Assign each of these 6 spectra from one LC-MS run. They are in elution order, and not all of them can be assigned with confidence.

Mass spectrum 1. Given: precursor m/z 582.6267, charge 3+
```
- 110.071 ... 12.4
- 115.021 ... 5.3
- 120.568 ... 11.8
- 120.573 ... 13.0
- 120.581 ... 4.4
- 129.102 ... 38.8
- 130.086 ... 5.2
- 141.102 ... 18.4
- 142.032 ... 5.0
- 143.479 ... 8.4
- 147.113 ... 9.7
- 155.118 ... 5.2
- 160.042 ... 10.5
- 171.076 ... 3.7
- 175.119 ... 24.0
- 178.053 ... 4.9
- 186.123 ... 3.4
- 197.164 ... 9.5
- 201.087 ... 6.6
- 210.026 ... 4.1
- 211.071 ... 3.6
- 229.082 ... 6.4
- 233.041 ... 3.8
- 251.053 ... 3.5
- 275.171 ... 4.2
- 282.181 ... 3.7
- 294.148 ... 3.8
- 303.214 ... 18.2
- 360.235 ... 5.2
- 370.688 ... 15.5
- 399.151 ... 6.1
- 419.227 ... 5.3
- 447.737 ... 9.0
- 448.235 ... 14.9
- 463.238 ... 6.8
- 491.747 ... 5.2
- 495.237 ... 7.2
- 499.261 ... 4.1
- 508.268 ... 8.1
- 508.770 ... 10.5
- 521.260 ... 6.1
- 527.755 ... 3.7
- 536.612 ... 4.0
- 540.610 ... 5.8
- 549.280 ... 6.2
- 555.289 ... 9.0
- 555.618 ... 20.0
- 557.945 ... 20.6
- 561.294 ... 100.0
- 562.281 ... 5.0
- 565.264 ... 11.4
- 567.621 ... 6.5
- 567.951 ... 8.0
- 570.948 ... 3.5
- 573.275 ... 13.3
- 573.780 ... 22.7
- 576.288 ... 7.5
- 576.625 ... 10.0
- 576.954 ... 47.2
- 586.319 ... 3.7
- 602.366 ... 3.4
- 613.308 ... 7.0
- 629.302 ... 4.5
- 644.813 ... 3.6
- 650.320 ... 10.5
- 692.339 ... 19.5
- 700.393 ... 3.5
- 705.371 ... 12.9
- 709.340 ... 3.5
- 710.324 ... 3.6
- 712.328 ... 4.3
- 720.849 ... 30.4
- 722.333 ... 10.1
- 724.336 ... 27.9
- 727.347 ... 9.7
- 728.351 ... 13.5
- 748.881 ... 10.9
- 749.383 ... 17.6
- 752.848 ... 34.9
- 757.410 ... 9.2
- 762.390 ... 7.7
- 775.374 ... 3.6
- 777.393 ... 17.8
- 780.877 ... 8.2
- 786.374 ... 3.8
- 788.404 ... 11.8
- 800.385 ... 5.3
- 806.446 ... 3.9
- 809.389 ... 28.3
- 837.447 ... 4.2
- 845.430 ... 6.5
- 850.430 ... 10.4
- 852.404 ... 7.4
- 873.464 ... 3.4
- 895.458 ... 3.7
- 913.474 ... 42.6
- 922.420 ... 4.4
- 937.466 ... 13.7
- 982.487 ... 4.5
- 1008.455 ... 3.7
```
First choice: KLSELE[Carbamidomethyl]HM[Oxidation]C[Carbamidomethyl]LEKR (uncertain); alternatively KLSE[Carbamidomethyl]LEHM[Oxidation]C[Carbamidomethyl]LEKR (outside chance)
Too few site-determining ions to place the modification firmly.
Annotation, assuming the first: 175.119 y1+, 303.214 y2+, 705.371 y5+, 852.404 y6+, 495.237 y7++, 644.813 y9++, 752.848 y11++, 809.389 y12++, 757.410 b6+, 447.737 b7++, 521.260 b8++, 722.333 b11++, 786.374 b12++, 788.404 y6-CH4SO+, 463.238 y7-CH4SO++, 720.849 y11-CH4SO++, 777.393 y12-CH4SO++, 800.385 y12-H2O++, 561.294 p-CH4SO+++, 576.625 p-H2O+++, 576.954 p-NH3+++, 110.071 immonium H

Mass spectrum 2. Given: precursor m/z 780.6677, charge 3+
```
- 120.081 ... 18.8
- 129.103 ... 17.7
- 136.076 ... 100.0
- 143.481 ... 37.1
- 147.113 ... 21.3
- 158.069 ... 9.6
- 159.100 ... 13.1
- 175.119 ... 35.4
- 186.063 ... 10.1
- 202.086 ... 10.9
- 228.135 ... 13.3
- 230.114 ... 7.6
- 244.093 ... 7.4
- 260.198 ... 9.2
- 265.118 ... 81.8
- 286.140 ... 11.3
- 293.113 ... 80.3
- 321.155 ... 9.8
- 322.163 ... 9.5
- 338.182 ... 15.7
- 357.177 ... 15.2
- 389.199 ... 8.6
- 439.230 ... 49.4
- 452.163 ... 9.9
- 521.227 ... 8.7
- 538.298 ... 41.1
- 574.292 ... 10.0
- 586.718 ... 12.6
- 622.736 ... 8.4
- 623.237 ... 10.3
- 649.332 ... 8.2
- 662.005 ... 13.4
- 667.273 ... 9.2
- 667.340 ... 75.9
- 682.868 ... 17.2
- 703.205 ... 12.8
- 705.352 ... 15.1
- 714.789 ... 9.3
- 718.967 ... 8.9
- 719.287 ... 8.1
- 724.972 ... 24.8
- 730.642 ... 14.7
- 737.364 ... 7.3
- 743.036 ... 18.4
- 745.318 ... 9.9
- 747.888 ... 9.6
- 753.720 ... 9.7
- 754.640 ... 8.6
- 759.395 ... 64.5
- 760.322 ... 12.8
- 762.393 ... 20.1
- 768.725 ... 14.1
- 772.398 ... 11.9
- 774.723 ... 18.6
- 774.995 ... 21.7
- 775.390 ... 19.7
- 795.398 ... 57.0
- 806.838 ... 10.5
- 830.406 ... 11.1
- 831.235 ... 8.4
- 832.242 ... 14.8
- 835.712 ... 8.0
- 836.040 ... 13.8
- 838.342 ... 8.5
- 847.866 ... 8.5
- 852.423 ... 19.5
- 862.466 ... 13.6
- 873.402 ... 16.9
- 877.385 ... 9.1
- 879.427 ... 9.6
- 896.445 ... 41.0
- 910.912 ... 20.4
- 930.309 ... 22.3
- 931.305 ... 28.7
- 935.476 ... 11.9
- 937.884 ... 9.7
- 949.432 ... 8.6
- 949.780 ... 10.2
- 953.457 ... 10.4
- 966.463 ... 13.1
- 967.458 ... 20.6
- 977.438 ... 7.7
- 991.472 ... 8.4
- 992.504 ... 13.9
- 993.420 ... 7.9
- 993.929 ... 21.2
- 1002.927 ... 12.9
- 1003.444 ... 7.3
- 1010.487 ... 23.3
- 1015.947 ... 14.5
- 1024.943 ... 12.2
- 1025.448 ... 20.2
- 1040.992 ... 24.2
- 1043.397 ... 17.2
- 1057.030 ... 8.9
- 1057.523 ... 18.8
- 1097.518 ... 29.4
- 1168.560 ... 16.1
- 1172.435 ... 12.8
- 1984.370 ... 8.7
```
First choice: YELDQEVIEASNTQEVTYR and an iron(III) ion in place of three protons (+52.911 Da), position not fixed by the fragments (probable)
Annotation: 175.119 y1+, 338.182 y2+, 439.230 y3+, 538.298 y4+, 667.340 y5+, 795.398 y6+, 896.445 y7+, 1010.487 y8+, 1097.518 y9+, 1168.560 y10+, 293.113 b2+, 521.227 b4+, 831.235 b6+, 930.309 b7+, 1043.397 b8+, 1172.435 b9+, 321.155 y2-NH3+, 649.332 y5-H2O+, 389.199 y6-H2O++, 879.427 y7-NH3+, 265.118 a2+, 774.995 p-NH3+++, 230.114 internal TQ, 244.093 internal DQ, 357.177 internal LDQ, 136.076 immonium Y

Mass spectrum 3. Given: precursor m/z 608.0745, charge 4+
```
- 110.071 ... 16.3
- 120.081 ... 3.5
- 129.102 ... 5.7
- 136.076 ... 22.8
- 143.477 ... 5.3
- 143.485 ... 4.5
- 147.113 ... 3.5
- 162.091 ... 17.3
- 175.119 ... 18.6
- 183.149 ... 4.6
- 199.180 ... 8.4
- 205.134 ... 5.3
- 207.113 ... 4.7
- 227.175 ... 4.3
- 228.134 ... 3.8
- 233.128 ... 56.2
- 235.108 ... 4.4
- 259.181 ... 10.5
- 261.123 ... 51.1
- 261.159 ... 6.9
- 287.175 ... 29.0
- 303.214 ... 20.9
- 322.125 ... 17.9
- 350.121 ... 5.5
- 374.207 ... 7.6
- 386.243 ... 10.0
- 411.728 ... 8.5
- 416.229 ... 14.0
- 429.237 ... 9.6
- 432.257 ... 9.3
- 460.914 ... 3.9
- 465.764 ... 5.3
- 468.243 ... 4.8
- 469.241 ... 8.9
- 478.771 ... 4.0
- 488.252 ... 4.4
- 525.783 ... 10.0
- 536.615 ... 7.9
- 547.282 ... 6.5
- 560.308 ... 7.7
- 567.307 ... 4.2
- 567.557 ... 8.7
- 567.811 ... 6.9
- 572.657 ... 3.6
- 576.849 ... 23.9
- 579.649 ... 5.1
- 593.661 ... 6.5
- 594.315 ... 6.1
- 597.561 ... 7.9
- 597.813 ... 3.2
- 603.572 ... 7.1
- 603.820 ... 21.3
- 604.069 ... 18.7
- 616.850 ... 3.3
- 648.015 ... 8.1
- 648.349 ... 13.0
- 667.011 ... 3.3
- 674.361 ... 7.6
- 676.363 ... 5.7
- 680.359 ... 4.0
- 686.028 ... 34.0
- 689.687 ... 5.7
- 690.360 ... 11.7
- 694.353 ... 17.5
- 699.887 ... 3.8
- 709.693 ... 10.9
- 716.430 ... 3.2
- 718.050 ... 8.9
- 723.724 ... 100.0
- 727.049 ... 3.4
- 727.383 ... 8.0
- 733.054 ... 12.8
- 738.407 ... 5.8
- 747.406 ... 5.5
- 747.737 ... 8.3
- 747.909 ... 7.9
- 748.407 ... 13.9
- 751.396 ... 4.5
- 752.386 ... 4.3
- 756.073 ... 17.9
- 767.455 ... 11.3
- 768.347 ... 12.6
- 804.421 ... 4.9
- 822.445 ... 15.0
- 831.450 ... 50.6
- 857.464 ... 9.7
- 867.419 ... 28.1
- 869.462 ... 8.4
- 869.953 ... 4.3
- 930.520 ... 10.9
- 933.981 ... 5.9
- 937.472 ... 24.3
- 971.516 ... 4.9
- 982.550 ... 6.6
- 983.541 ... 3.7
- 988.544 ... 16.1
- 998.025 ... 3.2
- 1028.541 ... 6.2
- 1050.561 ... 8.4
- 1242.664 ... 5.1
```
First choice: [Delta:H(2)C(2)]-YALNYQRPPLHIDKFDEKR (favoured)
Annotation: 175.119 y1+, 303.214 y2+, 432.257 y3+, 547.282 y4+, 694.353 y5+, 822.445 y6+, 411.728 y6++, 937.472 y7+, 469.241 y7++, 1050.561 y8+, 525.783 y8++, 594.315 y9++, 747.909 y12++, 593.661 y14+++, 971.516 y15++, 648.015 y15+++, 1028.541 y16++, 686.028 y16+++, 723.724 y17+++, 747.406 y18+++, 261.123 b2+, 374.207 b3+, 488.252 b4+, 468.243 b7++, 1242.664 b10+, 690.360 b11++, 804.421 b13++, 536.615 b13+++, 709.693 b17+++, 752.386 b18+++, 162.091 a1+, 233.128 a2+, 603.572 p-H2O++++, 603.820 p-NH3++++, 228.134 internal LN, 110.071 immonium H, 120.081 immonium F, 136.076 immonium Y, 604.069 p-NH3++++ 13C, 648.349 y15+++ 13C, 747.737 y18+++ 13C, 748.407 y12++ 13C

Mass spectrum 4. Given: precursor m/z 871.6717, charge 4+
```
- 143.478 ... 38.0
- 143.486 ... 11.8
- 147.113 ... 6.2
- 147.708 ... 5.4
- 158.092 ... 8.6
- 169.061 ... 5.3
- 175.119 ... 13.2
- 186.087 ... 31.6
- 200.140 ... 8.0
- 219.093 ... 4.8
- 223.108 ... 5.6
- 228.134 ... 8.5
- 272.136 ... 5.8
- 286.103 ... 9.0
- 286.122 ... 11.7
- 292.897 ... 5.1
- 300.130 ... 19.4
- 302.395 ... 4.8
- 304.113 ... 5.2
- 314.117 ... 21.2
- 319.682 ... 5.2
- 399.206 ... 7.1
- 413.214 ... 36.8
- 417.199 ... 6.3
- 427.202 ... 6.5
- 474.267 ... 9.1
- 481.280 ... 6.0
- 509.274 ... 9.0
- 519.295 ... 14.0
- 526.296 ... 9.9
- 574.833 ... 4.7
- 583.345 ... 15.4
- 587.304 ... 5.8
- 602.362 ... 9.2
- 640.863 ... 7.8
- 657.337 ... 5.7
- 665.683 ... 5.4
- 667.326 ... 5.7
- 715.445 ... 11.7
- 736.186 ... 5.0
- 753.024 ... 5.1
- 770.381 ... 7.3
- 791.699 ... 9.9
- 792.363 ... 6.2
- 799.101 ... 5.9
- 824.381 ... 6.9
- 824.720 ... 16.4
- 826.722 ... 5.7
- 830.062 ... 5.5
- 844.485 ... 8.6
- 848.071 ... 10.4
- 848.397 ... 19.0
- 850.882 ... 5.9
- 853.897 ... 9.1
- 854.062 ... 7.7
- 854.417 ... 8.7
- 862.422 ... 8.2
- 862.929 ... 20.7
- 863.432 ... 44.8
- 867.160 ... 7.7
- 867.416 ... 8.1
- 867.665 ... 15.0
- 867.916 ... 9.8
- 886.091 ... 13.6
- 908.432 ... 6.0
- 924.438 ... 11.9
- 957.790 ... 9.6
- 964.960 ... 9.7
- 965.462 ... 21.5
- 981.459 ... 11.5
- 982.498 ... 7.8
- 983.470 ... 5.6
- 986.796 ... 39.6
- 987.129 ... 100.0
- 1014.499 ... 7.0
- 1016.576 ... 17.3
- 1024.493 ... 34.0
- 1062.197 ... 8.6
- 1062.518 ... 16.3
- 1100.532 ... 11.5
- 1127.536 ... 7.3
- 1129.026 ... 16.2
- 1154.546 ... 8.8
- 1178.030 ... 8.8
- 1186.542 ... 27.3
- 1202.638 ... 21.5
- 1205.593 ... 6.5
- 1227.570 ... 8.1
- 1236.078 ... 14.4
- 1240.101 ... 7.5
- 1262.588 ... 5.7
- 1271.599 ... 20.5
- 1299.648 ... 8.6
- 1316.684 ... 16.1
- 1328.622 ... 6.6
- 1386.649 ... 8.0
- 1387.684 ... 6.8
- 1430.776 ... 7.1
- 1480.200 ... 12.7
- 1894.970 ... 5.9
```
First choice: NANLISTDIAVDNDVNM[Oxidation]EE[Methyl]DDKPGPSRPATVR (outside chance); alternatively NANLISTDIAVDNDVNM[Oxidation]E[Methyl]EDDKPGPSRPATVR (outside chance); alternatively NANLISTDIAVDNDVNM[Oxidation]EED[Methyl]DKPGPSRPATVR (outside chance)
Too few site-determining ions to place the modification firmly.
Annotation, assuming the first: 175.119 y1+, 519.295 y10++, 583.345 y11++, 640.863 y12++, 964.960 y17++, 1014.499 y18++, 1129.026 y20++, 753.024 y20+++, 1186.542 y21++, 1236.078 y22++, 824.381 y22+++, 1271.599 y23++, 848.071 y23+++, 957.790 y26+++, 986.796 y27+++, 1024.493 y28+++, 1062.197 y29+++, 186.087 b2+, 300.130 b3+, 413.214 b4+, 526.296 b5+, 574.833 y11-NH3++, 982.498 y18-CH4SO++, 1154.546 y21-CH4SO++, 1178.030 y21-NH3++, 1227.570 y22-NH3++, 1262.588 y23-H2O++, 169.061 b2-NH3+, 509.274 b5-NH3+, 158.092 a2+, 272.136 a3+, 867.160 p-H2O++++, 867.416 p-NH3++++, 286.103 internal STD-H2O, 304.113 internal STD, 417.199 internal ISTD, 824.720 y22+++ 13C, 867.665 p-NH3++++ 13C, 867.916 p-NH3++++ 13C2, 965.462 y17++ 13C, 987.129 y27+++ 13C

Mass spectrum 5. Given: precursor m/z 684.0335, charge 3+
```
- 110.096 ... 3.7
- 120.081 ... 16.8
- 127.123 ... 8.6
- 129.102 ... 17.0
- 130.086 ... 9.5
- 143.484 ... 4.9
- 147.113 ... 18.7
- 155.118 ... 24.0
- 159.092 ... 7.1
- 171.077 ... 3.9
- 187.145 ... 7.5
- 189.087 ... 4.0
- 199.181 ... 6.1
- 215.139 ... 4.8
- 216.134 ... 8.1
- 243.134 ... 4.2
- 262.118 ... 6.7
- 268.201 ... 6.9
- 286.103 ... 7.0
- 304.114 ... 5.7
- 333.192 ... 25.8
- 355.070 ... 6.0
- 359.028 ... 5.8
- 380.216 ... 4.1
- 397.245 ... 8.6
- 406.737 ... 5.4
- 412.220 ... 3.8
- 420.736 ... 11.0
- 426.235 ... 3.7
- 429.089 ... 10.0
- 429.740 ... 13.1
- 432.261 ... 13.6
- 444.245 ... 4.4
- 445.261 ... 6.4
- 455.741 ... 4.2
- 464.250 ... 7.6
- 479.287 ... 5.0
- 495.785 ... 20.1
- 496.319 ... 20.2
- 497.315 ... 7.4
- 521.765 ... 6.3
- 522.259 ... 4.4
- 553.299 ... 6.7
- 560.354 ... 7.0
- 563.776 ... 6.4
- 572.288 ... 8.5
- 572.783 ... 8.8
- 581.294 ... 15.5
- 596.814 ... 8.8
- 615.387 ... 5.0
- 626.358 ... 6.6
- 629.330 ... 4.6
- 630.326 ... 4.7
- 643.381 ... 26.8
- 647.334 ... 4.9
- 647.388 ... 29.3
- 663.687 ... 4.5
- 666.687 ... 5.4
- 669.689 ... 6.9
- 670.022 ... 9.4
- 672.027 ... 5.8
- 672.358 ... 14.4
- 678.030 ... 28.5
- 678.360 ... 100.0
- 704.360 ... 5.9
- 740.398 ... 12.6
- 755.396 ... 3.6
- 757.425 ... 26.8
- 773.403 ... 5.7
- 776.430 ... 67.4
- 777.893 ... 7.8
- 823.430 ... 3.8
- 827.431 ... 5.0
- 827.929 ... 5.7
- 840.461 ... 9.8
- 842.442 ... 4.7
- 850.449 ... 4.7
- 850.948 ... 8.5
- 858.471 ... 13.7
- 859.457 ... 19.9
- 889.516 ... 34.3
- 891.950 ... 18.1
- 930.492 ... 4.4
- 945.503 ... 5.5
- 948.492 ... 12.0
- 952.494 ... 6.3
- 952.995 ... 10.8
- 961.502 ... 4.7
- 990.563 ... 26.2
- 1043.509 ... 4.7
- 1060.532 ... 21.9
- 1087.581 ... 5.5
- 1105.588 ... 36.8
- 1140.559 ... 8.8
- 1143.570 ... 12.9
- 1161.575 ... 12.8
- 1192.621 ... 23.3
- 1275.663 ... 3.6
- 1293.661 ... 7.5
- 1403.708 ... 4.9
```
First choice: [Delta:H(2)C(2)]-KLEVFNTSDTLESKVWK (probable)
PTMs: an acetaldehyde adduct on the N-terminus
Calculated monoisotopic mass: 2049.0783 Da
Cleavages seen: 16 of 16
Annotation: 147.113 y1+, 333.192 y2+, 432.261 y3+, 560.354 y4+, 647.388 y5+, 776.430 y6+, 889.516 y7+, 445.261 y7++, 990.563 y8+, 495.785 y8++, 1105.588 y9+, 553.299 y9++, 1192.621 y10+, 596.814 y10++, 1293.661 y11+, 647.334 y11++, 704.360 y12++, 777.893 y13++, 827.431 y14++, 891.950 y15++, 948.492 y16++, 155.118 b1+, 268.201 b2+, 397.245 b3+, 643.381 b5+, 757.425 b6+, 858.471 b7+, 429.740 b7++, 945.503 b8+, 1060.532 b9+, 1161.575 b10+, 581.294 b10++, 1403.708 b12+, 859.457 b15++, 952.494 b16++, 129.102 y1-H2O+, 130.086 y1-NH3+, 1087.581 y9-H2O+, 1275.663 y11-H2O+, 380.216 b3-NH3+, 479.287 b4-NH3+, 626.358 b5-NH3+, 740.398 b6-NH3+, 840.461 b7-H2O+, 420.736 b7-H2O++, 464.250 b8-H2O++, 1043.509 b9-NH3+, 521.765 b9-H2O++, 522.259 b9-NH3++, 1143.570 b10-H2O+, 572.288 b10-H2O++, 572.783 b10-NH3++, 850.449 b15-H2O++, 850.948 b15-NH3++, 127.123 a1+, 615.387 a5+, 678.030 p-H2O+++, 678.360 p-NH3+++, 171.077 internal TS-H2O, 187.145 internal TL-CO, 189.087 internal TS, 215.139 internal TL, 216.134 internal SK, 243.134 internal LE, 262.118 internal FN, 286.103 internal TSD-H2O, 304.114 internal TSD, 444.245 internal ESKV, 120.081 immonium F, 159.092 immonium W, 827.929 y14++ 13C, 952.995 b16++ 13C

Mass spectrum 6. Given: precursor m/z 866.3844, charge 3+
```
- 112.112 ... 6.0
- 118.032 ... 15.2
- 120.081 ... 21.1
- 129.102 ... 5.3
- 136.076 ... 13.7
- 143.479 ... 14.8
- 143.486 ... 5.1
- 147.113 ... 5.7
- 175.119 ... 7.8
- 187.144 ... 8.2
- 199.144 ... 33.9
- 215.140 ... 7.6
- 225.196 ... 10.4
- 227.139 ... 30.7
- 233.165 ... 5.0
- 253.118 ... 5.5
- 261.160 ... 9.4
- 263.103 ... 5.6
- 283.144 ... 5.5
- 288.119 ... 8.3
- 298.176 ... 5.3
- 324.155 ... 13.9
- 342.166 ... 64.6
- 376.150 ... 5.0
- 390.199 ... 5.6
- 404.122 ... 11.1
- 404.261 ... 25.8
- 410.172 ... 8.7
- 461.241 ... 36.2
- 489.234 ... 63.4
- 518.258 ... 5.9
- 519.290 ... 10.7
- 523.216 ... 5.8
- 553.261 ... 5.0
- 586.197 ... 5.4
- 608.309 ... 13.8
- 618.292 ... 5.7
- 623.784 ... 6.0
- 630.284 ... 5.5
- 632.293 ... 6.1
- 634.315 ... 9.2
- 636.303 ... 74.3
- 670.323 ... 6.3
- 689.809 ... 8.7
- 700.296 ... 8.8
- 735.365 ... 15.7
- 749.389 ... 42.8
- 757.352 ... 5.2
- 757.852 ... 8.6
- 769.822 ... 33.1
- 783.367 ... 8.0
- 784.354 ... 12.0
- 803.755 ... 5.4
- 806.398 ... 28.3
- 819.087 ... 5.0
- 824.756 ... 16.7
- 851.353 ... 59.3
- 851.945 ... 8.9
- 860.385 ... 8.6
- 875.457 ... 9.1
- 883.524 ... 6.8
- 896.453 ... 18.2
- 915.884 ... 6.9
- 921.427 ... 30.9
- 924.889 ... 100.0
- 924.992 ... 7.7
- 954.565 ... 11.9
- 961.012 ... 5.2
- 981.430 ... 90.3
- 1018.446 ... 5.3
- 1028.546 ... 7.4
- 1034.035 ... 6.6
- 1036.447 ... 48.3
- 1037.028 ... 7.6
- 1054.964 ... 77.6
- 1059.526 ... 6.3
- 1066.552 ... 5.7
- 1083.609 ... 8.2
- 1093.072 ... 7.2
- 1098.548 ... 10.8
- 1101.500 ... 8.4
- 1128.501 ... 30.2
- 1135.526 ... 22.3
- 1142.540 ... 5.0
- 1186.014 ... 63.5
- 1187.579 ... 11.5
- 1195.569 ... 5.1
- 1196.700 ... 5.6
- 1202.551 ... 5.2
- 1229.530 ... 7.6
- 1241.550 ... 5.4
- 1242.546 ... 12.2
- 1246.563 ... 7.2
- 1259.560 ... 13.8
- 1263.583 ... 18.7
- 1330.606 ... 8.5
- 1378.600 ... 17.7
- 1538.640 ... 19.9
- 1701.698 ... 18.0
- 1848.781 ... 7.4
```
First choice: [Delta:H(2)C(2)]-ISDFFLFYC[Carbamidomethyl]DQVDDATDDTRK (probable)
PTMs: an acetaldehyde adduct on the N-terminus and carbamidomethylation on C9
Calculated monoisotopic mass: 2596.1428 Da
Cleavages seen: 19 of 20
Annotation: 147.113 y1+, 404.261 y3+, 519.290 y4+, 634.315 y5+, 735.365 y6+, 806.398 y7+, 921.427 y8+, 1036.447 y9+, 1135.526 y10+, 1263.583 y11+, 632.293 y11++, 1378.600 y12+, 689.809 y12++, 1538.640 y13+, 769.822 y13++, 1701.698 y14+, 851.353 y14++, 1848.781 y15+, 924.889 y15++, 981.430 y16++, 1054.964 y17++, 1128.501 y18++, 1186.014 y19++, 1229.530 y20++, 227.139 b2+, 342.166 b3+, 489.234 b4+, 636.303 b5+, 749.389 b6+, 896.453 b7+, 1059.526 b8+, 129.102 y1-H2O+, 1018.446 y9-H2O+, 1246.563 y11-NH3+, 623.784 y11-NH3++, 915.884 y15-H2O++, 324.155 b3-H2O+, 618.292 b5-H2O+, 112.112 a1+, 199.144 a2+, 461.241 a4+, 608.309 a5+, 860.385 p-H2O+++, 233.165 internal FL-CO, 261.160 internal FL, 263.103 internal DF, 288.119 internal DAT, 404.122 internal C[Carbamidomethyl]DQ, 410.172 internal DFF, 586.197 internal FYC[Carbamidomethyl]D, 120.081 immonium F, 136.076 immonium Y

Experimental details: The sample under study is from Caenorhabditis elegans. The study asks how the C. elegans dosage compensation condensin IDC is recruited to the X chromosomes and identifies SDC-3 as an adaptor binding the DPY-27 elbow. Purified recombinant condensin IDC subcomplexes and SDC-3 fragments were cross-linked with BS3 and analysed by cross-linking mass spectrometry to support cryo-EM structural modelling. Recorded for this sample: treatment: BS3 cross-linking; dose: 0.5 mM BS3; extract: in-gel trypsin digest of cross-linked bands. The digest was prepared with trypsin. Instrument = Orbitrap Ascend.